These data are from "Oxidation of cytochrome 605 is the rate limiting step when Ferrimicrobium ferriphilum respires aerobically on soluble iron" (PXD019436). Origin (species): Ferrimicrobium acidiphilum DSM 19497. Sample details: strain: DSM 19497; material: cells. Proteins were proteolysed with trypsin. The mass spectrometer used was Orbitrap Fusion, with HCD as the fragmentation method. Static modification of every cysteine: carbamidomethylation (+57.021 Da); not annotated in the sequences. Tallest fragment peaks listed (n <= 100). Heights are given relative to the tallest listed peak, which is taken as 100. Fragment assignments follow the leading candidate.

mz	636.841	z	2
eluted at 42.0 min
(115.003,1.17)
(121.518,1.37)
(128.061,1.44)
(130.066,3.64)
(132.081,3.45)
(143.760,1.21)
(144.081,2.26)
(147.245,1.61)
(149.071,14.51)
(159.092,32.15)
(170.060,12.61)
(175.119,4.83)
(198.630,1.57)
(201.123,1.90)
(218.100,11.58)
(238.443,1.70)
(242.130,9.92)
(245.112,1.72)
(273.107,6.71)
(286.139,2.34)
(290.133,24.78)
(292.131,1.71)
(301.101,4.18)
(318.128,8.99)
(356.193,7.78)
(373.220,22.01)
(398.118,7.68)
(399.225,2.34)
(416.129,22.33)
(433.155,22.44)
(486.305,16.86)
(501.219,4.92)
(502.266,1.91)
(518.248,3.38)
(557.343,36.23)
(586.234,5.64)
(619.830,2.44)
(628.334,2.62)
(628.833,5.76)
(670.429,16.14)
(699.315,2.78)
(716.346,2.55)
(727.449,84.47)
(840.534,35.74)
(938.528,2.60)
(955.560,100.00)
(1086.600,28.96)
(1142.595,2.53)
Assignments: 955.560 is y9; 727.449 is y7; 557.343 is y5; 840.534 is y8; 159.092 is imm. W; 1086.600 is y10; 290.133 is a2; 433.155 is b3; 416.129 is b3-NH3; 373.220 is y3; 486.305 is y4; 670.429 is y6; 318.128 is b2; 356.193 is y3-NH3; 586.234 is b5-NH3; 175.119 is y1; 699.315 is b6-NH3; 628.334 is precursor-NH3 2+; 938.528 is y9-NH3; 716.346 is b6; 286.139 is internal N(+0.98)LG; 399.225 is internal N(+0.98)LGL
ID: WMN(+0.98)LGLALPTR [99%]
Backbone bonds with an ion: 9 of 10; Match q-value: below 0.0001; Protein match: Multiple sugar-binding protein (msmE, A0A0D8FU92); Residues: 304-314; Observed mass: 1271.667 Da; Residues the ladder does not order: P9-T10